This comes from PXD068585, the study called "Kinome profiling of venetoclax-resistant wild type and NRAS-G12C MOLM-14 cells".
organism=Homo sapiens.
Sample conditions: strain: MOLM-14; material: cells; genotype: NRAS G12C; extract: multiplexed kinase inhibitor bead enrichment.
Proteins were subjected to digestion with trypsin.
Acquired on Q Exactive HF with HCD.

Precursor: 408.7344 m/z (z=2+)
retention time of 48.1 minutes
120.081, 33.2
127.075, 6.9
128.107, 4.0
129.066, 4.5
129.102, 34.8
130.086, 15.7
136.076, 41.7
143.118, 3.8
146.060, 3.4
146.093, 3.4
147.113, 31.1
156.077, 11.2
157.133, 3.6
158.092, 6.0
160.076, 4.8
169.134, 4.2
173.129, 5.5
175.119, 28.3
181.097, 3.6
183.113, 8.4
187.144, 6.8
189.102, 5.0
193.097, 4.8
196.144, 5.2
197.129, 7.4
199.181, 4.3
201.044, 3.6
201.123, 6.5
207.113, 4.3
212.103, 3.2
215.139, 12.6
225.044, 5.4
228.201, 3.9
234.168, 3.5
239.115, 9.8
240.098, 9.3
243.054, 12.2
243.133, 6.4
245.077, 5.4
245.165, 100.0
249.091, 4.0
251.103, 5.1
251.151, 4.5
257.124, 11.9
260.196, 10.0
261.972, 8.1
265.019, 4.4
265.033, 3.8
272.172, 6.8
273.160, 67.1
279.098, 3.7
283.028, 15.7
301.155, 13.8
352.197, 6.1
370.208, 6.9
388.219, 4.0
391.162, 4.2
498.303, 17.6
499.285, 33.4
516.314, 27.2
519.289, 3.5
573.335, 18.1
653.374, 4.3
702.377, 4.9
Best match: KDGVELR (0.20) or KDGVEIR (0.20) or LEQNALK at M+1 (0.10)
Marked peaks, taking the likeliest candidate: y1-NH3 = 158.092, y1 = 175.119, a3 = 273.160, b3 = 301.155, y4-H2O = 498.303, y4-NH3 = 499.285, y4 = 516.314, y5 = 573.335